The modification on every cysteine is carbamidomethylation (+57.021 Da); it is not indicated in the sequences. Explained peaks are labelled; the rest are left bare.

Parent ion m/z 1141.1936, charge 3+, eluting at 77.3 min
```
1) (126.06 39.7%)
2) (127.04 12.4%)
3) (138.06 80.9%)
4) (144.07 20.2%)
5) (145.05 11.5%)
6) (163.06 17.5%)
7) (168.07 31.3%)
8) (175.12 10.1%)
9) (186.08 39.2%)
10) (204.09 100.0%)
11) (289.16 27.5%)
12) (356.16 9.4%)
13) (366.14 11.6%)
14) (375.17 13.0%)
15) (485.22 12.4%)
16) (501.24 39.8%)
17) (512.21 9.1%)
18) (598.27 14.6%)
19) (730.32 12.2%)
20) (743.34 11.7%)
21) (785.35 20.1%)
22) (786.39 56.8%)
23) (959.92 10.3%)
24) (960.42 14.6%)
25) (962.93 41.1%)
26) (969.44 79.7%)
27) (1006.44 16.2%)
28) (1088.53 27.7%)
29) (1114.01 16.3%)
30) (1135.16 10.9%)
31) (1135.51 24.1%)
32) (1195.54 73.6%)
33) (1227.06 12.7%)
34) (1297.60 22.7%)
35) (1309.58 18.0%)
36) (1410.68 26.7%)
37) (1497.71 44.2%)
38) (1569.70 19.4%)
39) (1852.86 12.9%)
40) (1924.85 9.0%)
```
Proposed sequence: unassigned

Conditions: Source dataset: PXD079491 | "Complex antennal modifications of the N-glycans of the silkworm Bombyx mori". organism=Bombyx mori. Experimental condition: extract: HILIC glycopeptide enrichment, trypsin in-solution digest. Proteolytic enzyme: trypsin. Acquired on Q Exactive HF with HCD.